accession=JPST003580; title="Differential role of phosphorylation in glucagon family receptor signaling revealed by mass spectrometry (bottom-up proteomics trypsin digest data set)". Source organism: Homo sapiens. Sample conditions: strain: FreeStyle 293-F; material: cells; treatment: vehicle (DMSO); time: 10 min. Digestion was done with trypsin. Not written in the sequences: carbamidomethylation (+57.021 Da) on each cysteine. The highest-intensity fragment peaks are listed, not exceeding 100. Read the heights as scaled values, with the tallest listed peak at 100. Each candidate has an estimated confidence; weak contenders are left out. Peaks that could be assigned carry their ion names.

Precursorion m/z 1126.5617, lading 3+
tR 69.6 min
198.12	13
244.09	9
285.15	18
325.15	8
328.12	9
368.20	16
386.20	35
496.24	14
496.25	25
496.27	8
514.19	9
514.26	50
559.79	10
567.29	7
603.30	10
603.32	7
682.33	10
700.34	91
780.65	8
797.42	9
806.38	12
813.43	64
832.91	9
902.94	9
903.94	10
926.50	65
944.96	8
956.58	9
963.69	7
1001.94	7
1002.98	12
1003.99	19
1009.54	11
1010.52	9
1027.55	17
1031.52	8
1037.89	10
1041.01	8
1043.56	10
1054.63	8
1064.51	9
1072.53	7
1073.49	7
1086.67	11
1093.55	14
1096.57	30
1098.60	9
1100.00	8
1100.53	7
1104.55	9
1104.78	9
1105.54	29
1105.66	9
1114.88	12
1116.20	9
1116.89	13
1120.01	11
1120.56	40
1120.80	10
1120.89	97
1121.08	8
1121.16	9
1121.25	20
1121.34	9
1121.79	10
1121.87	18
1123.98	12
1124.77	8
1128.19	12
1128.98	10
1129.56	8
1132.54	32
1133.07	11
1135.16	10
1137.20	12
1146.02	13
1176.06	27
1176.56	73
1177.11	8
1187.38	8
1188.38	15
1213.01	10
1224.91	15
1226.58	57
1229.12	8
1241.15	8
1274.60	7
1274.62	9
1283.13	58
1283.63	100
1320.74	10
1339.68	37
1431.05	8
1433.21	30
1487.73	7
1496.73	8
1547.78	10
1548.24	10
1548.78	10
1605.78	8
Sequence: unassigned